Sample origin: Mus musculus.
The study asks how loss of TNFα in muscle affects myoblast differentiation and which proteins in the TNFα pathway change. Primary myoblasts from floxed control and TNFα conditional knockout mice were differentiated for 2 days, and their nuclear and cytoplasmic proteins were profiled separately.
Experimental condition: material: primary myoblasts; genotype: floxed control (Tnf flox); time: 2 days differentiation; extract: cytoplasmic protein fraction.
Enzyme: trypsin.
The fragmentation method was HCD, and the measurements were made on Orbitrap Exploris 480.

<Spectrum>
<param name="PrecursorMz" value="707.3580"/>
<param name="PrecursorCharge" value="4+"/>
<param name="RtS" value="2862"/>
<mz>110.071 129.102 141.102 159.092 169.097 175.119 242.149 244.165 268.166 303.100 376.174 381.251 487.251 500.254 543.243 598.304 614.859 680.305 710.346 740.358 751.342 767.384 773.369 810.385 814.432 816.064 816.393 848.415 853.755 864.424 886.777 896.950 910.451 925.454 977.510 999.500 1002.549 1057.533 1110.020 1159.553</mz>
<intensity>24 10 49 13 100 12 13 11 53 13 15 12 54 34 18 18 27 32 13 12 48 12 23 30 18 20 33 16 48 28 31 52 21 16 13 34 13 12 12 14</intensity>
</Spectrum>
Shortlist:
1) PAVLQVEC[+57.0215]HPYLAQNELIAHC[+57.0215]HAR (0.99)
Mods: carbamidomethylation on C8 and carbamidomethylation on C21; Calculated mass: 2825.3854 Da; Matched intensity: 72%; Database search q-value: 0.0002
Ions assigned: 110.071 -> immonium H | 141.102 -> a2 | 169.097 -> b2 | 175.119 -> y1 | 242.149 -> LQ internal | 268.166 -> b3 | 376.174 -> y6++ | 381.251 -> b4 | 543.243 -> y4 | 598.304 -> y15+++ | 680.305 -> y5 | 710.346 -> y12++ | 740.358 -> y18+++ | 751.342 -> y6 | 773.369 -> y19+++ | 816.064 -> y20+++ | 816.393 -> y20+++ M+1 | 848.415 -> y14++ | 853.755 -> y21+++ | 864.424 -> y7 | 886.777 -> y22+++ | 896.950 -> y15++ | 910.451 -> y23+++ | 925.454 -> b16++ | 977.510 -> y8 | 1110.020 -> y18++ | 1159.553 -> y19++